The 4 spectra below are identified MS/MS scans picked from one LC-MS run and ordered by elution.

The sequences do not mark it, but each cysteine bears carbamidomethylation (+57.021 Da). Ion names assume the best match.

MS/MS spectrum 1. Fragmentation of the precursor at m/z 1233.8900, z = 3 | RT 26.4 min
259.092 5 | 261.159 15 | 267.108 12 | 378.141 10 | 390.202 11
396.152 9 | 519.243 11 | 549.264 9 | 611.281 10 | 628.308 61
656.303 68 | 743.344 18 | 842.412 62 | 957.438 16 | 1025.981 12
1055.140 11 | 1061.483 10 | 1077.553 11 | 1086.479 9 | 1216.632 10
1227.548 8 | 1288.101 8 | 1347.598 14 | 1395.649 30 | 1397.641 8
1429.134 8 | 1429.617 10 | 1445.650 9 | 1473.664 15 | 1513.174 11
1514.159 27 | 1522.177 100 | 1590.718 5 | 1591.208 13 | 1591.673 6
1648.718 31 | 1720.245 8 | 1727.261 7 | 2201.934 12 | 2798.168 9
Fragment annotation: 549.264 y5, 743.344 y7 +GH, 842.412 y8 +V, 957.438 y9 +D, 1086.479 y10 +E, 1347.598 y12 +NF, 1648.718 y15 +ATE, 1473.664 y28++, 1522.177 y29++ +P, 1590.718 y30++ +H, 261.159 b2 +FL, 390.202 b3 +E, 519.243 b4 +E, 656.303 b5 +H, 1025.981 b19++, 1061.483 b20++ +A, 1429.134 b26++, 1727.261 b32++, 1513.174 y29-H2O++, 628.308 a5, 1227.548 precursor-H2O+++, 259.092 internal EE, 267.108 internal EH, 378.141 internal EEH-H2O, 396.152 internal EEH, 1591.208 y30++ 13C
Sequence: FLEEHPGGEEVLREQAGGDATENFEDVGHSTDAR at M+1
Match probability: 0.90
Protein's organism: Homo sapiens; Measured neutral mass: 3698.648 Da (M+1 peak)

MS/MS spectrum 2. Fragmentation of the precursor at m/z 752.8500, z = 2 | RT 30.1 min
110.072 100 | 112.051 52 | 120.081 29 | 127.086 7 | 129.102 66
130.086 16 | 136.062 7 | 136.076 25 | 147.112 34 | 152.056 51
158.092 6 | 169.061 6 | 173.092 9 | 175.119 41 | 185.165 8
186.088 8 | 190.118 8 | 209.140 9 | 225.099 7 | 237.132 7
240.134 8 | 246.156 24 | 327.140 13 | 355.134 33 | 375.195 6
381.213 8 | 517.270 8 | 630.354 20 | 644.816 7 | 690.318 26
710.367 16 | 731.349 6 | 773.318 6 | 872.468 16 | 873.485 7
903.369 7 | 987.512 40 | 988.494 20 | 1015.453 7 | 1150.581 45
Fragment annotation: 175.119 y1 +R, 246.156 y2 +A, 375.195 y3 +E, 517.270 y5 +AA, 630.354 y6 +L, 872.468 y8 +EL, 987.512 y9 +D, 1150.581 y10 +Y, 355.134 b3 +[+43.0058]-SSH, 158.092 y1-NH3, 327.140 a3, 225.099 internal SH, 110.072 imm. H, 136.076 imm. Y
Sequence: [+43.0058]-SSHYDELLAAEAR
Match probability: 0.90
Protein's organism: Homo sapiens; Measured neutral mass: 1503.685 Da

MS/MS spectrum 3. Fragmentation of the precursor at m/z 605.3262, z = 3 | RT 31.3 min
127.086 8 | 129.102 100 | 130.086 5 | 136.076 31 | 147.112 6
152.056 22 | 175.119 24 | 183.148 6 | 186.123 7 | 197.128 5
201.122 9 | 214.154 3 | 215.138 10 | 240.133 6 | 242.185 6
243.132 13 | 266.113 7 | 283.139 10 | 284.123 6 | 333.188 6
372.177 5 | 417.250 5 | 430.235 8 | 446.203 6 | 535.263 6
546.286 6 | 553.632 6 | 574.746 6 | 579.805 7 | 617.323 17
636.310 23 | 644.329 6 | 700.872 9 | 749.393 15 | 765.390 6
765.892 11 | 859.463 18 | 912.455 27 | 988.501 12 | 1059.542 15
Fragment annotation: 175.119 y1 +R, 417.250 y3 +LE, 546.286 y4 +E, 617.323 y5 +A, 859.463 y8 +GGK, 430.235 y8++, 988.501 y9 +E, 1059.542 y10 +A, 579.805 y11++ +V, 644.329 y12++ +E, 700.872 y13++ +L, 765.390 y14++ +E, 129.102 a1, 186.123 internal GK, 215.138 internal EL-CO, 243.132 internal EL, 372.177 internal ELE, 765.892 y14++ 13C
Sequence: [+43.0058]-LKELEVAEGGKAELER
Match probability: 0.99
Protein's organism: Homo sapiens; Measured neutral mass: 1812.957 Da

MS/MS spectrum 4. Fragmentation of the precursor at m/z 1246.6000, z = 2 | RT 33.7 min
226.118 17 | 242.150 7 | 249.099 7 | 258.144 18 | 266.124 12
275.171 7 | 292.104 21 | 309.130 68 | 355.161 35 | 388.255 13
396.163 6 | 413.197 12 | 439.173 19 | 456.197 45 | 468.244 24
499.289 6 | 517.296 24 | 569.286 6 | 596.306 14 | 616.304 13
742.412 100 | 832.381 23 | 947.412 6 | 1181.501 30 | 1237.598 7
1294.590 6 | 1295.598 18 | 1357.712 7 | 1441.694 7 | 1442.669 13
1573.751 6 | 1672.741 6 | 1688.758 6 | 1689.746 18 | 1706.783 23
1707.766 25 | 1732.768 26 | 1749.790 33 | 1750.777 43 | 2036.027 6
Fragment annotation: 275.171 y2 +QK, 388.255 y3 +L, 517.296 y4 +E, 742.412 y6 +PQ, 1357.712 y12, 1573.751 y14 +TD, 2036.027 y18, 309.130 b2 +[+43.0058]-QH, 456.197 b3 +F, 569.286 b4 +I, 1749.790 b15, 258.144 y2-NH3, 499.289 y4-H2O, 292.104 b2-NH3, 439.173 b3-NH3, 1732.768 b15-NH3, 1237.598 precursor-NH3++, 226.118 internal PQ, 242.150 internal LQ, 355.161 internal PQE, 468.244 internal PQEL, 596.306 internal PQELQ
Sequence: [+43.0058]-QHFISFDTDRSGTVDPQELQK at M+1
Match probability: 0.90
Protein's organism: Homo sapiens; Measured neutral mass: 2491.185 Da (M+1 peak)

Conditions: The sample analysed here came from Homo sapiens. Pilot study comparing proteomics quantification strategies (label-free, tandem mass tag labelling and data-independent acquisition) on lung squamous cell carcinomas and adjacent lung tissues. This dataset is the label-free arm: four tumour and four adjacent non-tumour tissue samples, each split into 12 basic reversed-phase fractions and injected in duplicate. Recorded for this sample: material: lung tissue; clinical group: lung squamous cell carcinoma tumor; method: label-free LC-MS/MS, Q Exactive, basic reversed-phase fractionation; fraction: bRPLC fraction 04. Proteolysis: trypsin. How were the ions fragmented? By HCD.